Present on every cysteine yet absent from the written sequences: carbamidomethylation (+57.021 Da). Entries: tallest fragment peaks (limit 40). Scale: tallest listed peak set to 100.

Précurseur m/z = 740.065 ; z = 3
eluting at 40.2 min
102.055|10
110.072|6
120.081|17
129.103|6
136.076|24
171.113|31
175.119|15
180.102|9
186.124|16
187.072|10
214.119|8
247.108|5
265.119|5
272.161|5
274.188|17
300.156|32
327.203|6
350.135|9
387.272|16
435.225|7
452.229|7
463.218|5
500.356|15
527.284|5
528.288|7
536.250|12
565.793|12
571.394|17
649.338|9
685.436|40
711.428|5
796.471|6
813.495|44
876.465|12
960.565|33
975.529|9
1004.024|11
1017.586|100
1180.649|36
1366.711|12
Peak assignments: Imm-H = 110.072, y1-H2O = 129.103, b8++ = 452.229, y5 = 536.250, b10++ = 565.793, y6 = 649.338, y8 = 876.465, y9 = 975.529
Suggested sequence: IM[Oxidation]THLGPHLNIVNLLGACTK
Match confidence: probable
Runners-up: none close
Modified residues: oxidation on M2; Elemental formula: C97H164N28O27S2; Calculated mass: 2217.1762 Da; Share of listed intensity explained: 11%; Bonds covered: 6 of 19; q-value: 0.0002; Protein: Platelet-derived growth factor receptor alpha (Pdgfra, P26618); Position in protein: 647-666; Organism: Mus musculus; Observed mass: 2217.173 Da; Residues the ladder does not order: I1-H8, L9-N10, N13-L14, G16-K20

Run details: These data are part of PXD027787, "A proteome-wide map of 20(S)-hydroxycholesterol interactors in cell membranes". The sample analysed here came from Mus musculus. A biotinylated, photoreactive chemoproteomics probe mimicking the osteogenic oxysterol 20(S)-hydroxycholesterol was used to map its protein interactors in membranes of living mouse fibroblasts. Probe pulldowns with competition by 20(S)-hydroxycholesterol and related sterols were quantified by TMT multiplexing or label-free analysis. Sample details: strain: NIH3T3; material: cell lysate; extract: biotinylated 20(S)-hydroxycholesterol probe pulldown. Enzyme: trypsin. How were the ions fragmented? By HCD.